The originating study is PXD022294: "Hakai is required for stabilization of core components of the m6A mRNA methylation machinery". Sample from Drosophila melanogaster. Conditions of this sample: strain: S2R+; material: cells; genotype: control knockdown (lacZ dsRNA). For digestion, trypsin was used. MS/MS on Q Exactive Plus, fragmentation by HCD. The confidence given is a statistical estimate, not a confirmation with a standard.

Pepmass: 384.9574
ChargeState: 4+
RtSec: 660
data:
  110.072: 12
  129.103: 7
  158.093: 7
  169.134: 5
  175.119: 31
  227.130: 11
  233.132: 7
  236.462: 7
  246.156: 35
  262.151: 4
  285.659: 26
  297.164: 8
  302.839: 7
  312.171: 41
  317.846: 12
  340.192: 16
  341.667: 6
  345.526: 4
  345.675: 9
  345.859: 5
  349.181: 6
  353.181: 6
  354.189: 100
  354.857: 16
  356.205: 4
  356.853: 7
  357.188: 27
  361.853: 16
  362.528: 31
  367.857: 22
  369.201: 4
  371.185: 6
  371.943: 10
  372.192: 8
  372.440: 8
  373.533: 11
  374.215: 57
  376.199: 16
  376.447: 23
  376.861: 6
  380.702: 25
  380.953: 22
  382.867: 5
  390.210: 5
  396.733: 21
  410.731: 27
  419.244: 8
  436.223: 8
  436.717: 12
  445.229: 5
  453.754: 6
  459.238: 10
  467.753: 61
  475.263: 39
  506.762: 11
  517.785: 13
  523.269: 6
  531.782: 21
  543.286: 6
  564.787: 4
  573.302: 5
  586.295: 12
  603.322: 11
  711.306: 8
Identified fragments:
175.119 → y1 +R
246.156 → y2 +A
374.215 → y3 +Q
475.263 → y4 +T
603.322 → y5 +Q
285.659 → b4++
354.189 → b5++ +H
236.462 → b5+++
410.731 → b6++ +L
467.753 → b7++ +N
312.171 → b7+++
531.782 → b8++ +Q
354.857 → b8+++
158.093 → y1-NH3
356.205 → y3-H2O
357.188 → y3-NH3
586.295 → y5-NH3
345.675 → b5-NH3++
459.238 → b7-NH3++
523.269 → b8-NH3++
573.302 → b9-H2O++
380.702 → precursor-NH3++++
110.072 → imm. H
380.953 → precursor-NH3++++ M+1
Top hit: RRQEHLNQTQAR (secure, 99%)
Error: -1.6 ppm; Matched intensity: 61%; Cleavages seen: 8 of 11; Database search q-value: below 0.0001